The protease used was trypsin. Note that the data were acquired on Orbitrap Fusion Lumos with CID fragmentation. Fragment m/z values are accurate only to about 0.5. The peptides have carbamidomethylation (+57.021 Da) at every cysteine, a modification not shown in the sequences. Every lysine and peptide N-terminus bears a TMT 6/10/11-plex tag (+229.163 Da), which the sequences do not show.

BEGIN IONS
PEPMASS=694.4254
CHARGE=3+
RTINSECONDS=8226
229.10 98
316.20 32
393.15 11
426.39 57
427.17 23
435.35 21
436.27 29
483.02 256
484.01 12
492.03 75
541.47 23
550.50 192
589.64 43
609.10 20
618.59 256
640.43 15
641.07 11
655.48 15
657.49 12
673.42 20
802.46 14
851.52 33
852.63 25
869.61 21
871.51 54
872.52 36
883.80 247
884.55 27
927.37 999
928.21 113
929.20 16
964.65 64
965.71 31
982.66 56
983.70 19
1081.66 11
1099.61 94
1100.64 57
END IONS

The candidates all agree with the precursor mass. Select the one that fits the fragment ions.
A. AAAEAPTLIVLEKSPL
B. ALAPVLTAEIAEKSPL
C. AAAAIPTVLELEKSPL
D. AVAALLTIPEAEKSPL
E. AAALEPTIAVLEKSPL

The peptide is AVAALLTIPEAEKSPL (D).

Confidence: firm
Fragment ions: 229.10 (y2); 316.20 (y3); 483.02 (b8-H2O²⁺); 492.03 (b8²⁺); 541.47 (y8-H2O²⁺); 550.50 (y8²⁺); 673.42 (y4); 802.46 (y5); 851.52 (b7-H2O); 869.61 (b7); 883.80 (b13²⁺); 927.37 (b14²⁺); 964.65 (b8-H2O); 965.71 (b8-H2O 13C); 982.66 (b8); 983.70 (b8 13C); 1099.61 (y8); 1100.64 (y8 13C)